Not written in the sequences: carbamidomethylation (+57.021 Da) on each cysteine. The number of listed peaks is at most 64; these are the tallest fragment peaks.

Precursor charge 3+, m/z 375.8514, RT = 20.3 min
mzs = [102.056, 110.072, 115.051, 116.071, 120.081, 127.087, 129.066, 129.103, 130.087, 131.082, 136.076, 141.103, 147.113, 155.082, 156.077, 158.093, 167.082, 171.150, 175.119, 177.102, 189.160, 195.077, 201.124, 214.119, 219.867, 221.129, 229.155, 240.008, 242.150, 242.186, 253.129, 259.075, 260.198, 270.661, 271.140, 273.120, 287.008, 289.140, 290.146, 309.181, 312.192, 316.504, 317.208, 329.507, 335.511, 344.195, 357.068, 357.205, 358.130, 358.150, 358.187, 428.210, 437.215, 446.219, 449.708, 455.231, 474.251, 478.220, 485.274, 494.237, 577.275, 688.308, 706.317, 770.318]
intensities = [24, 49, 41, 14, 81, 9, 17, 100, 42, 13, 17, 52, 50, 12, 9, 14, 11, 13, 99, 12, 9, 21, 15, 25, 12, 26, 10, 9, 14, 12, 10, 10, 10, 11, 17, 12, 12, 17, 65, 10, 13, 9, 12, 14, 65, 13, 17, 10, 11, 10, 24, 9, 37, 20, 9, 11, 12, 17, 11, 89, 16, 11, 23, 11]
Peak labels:
102.056 imm(E)
120.081 imm(F)
158.093 y1-NH3
175.119 y1
273.120 y2-NH3
290.146 y2
437.215 y3
485.274 b3
494.237 y4
577.275 y5-CH4SO
706.317 y6-CH4SO
770.318 y6
Top candidate: LK(+114.04)EM(+15.99)GFDR
Confidence in the match: confident
Mods: a diglycine remnant of ubiquitin on K2 and oxidation on M4
Formula: C47H76N14O16S
Error: +3.5 ppm
Explained intensity: 33%
Backbone bonds with an ion: 6 of 7
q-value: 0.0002
Source protein: Dynein light chain Tctex-type protein 2B (DYNLT2B, Q8WW35)
Location: 81-88
Organism: Homo sapiens
Observed mass: 1124.532 Da
Residues whose order the peaks leave open: L1-K2

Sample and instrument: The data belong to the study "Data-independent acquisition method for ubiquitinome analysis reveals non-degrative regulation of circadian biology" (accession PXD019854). organism=Homo sapiens. Conditions of this sample: strain: U2OS; material: cells; treatment: MG132 (proteasome inhibitor); dose: 10 µM; time: 4 h; medium: DMEM with 10% fetal bovine serum; extract: diGly (K-ε-GG) antibody enrichment; fraction: pool P1. Protease for the digest: trypsin. Acquisition: HCD on Q Exactive.